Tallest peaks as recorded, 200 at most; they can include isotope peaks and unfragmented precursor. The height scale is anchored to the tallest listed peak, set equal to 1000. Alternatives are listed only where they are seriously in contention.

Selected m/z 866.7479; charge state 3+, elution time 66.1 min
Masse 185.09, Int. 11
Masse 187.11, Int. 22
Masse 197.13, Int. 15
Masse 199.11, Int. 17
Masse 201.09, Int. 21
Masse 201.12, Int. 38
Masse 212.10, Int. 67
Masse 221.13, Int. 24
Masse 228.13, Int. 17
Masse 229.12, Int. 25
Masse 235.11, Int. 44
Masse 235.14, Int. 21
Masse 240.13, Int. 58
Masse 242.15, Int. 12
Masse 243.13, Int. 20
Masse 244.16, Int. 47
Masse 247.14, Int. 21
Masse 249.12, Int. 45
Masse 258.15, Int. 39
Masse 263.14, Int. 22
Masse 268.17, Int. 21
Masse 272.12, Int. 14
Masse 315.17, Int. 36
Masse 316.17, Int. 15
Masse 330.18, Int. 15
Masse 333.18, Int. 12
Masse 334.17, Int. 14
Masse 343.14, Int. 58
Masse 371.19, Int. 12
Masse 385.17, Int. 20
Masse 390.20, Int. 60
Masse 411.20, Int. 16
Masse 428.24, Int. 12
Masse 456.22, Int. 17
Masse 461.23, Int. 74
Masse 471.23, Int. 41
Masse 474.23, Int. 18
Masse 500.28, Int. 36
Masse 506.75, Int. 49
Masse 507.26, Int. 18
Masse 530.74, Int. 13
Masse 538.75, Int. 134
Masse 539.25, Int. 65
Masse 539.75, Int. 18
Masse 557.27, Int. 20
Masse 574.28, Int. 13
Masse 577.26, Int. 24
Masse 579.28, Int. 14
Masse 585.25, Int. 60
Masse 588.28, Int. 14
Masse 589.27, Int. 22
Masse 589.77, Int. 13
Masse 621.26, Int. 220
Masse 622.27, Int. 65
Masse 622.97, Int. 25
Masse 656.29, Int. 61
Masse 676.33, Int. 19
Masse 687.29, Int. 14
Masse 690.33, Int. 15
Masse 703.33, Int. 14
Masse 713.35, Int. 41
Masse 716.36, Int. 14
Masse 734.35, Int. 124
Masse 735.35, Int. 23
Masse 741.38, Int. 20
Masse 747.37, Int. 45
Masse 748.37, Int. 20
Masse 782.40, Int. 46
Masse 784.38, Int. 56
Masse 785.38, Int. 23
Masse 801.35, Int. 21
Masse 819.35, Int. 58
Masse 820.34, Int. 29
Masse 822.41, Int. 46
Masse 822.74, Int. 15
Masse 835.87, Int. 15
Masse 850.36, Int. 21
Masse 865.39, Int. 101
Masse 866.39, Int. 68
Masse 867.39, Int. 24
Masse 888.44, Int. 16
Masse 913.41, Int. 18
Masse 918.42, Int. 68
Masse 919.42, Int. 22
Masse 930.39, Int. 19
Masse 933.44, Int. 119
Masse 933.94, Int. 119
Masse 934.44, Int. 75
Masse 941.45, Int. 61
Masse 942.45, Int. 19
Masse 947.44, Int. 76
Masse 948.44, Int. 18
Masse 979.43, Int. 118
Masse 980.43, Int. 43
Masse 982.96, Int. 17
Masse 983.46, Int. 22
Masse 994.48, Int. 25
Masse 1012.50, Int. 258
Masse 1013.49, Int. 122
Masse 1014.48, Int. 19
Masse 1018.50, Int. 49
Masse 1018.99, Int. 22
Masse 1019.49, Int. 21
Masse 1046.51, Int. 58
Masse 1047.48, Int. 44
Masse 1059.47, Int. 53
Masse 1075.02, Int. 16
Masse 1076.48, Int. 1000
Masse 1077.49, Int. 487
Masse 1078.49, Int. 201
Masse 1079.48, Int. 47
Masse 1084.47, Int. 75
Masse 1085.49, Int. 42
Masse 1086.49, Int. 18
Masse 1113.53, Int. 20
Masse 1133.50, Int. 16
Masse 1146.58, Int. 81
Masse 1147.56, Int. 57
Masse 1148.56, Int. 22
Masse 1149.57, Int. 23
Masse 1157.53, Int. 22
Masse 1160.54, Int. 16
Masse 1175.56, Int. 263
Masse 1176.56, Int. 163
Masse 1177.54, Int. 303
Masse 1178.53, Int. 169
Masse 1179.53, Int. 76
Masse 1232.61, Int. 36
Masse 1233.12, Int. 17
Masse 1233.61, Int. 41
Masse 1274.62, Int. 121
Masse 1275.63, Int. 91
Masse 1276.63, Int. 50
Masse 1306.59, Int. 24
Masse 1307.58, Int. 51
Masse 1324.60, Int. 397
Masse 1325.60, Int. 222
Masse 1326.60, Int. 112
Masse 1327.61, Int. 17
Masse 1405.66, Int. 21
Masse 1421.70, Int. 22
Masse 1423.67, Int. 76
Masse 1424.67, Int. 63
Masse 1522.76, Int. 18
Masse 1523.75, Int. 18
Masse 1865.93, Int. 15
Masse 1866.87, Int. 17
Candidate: VEKPTADAEAYVFTPNMIC(+57.02)AGGEK
Match confidence: 99%
Formula: C113H176N28O38S2 | Calculated mass: 2597.2142 Da | Error: +3.0 ppm | Bond coverage: 14 of 23 | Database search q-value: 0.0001 | Organism: Homo sapiens | Measured neutral mass: 2597.222 Da
Ion assignments: 199.11 (internal-PT); 201.09 (internal-AE); 201.12 (a2); 212.10 (internal-PN); 221.13 (internal-FT-CO); 229.12 (b2); 235.11 (internal-AY); 235.14 (internal-YV-CO); 247.14 (internal-VF); 249.12 (internal-FT); 258.15 (y2-H2O); 263.14 (internal-YV); 272.12 (internal-AEA); 315.17 (y3-H2O); 333.18 (y3); 334.17 (internal-AYV); 343.14 (internal-PNM); 371.19 (b7 2+); 385.17 (internal-PTAD); 390.20 (y4); 461.23 (y5); 471.23 (b9 2+); 506.75 (b10 2+); 507.26 (b10 2+ isotope); 538.75 (y10 2+); 539.25 (y10 2+ isotope); 539.75 (y10 2+ 2nd isotope); 579.28 (b11-H2O 2+); 585.25 (internal-PTADAE); 588.28 (b11 2+); 589.27 (y11 2+); 589.77 (y11 2+ isotope); 621.26 (y6); 622.27 (y6 isotope); 687.29 (internal-PNMIC(+57.02)A); 703.33 (y13-H2O 2+); 734.35 (y7); 735.35 (y7 isotope); 741.38 (b7); 941.45 (b9); 979.43 (y9); 980.43 (y9 isotope); 994.48 (b10-H2O); 1012.50 (b10); 1013.49 (b10 isotope); 1059.47 (y10-NH3); 1076.48 (y10); 1077.49 (y10 isotope); 1078.49 (y10 2nd isotope); 1147.56 (a11); 1157.53 (b11-H2O); 1175.56 (b11); 1176.56 (b11 isotope); 1177.54 (y11); 1178.53 (y11 isotope); 1274.62 (b12); 1275.63 (b12 isotope); 1276.63 (b12 2nd isotope); 1306.59 (y12-H2O); 1307.58 (y12-NH3); 1324.60 (y12); 1325.60 (y12 isotope); 1326.60 (y12 2nd isotope); 1327.61 (y12 3rd isotope); 1405.66 (y13-H2O); 1421.70 (b13); 1423.67 (y13); 1424.67 (y13 isotope); 1522.76 (b14); 1523.75 (b14 isotope)

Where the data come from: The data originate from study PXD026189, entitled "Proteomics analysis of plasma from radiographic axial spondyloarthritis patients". Organism of origin: Homo sapiens. Digestion: trypsin. Note that the instrument was Q Exactive HF.